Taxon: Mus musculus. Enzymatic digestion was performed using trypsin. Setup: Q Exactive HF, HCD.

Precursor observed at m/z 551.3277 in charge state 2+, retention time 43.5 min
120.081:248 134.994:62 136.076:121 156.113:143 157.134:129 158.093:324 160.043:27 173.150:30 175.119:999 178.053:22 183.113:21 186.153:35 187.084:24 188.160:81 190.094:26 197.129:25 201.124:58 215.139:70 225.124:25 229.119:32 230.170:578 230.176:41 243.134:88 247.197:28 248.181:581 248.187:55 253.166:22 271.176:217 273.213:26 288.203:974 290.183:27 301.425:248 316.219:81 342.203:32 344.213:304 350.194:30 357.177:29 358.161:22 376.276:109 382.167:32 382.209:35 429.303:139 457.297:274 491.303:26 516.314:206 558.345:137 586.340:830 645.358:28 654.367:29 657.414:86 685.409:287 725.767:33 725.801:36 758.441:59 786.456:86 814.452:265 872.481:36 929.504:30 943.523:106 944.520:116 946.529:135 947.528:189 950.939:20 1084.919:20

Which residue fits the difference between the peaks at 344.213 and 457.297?
The spacing of 113.084 matches leucine or isoleucine (L/I), whose residue mass is 113.084.

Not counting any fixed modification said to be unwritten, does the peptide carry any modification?
Reportable modification: yes; a TMT 6/10/11-plex tag on the N-terminus.

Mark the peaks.
175.12 y1 +R
288.20 y2 +L
516.31 y4 +VE
645.36 y5 +E
758.44 y6 +L
344.21 b1 +(+229.16)-N
457.30 b2 +L
586.34 b3 +E
685.41 b4 +V
814.45 b5 +E
158.09 y1-NH3
271.18 y2-NH3
316.22 a1
429.30 a2
558.35 a3
657.41 a4
786.46 a5
201.12 int EV-CO
215.14 int LE-CO
225.12 int LE-H2O
229.12 int EV
243.13 int LE
342.20 int LEV
358.16 int EVE
230.17 tag ion

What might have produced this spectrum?
(+229.16)-NLEVELR
Match confidence: secure, 98%
Could also be: none in contention

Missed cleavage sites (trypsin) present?
It has none.

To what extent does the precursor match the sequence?
theoretical_mz=551.3269; error=+1.4 ppm.

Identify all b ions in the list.
b1, b2, b3, b4 and b5.

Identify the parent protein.
Intraflagellar transport protein 81 homolog (Ift81, O35594), residues 573 to 579.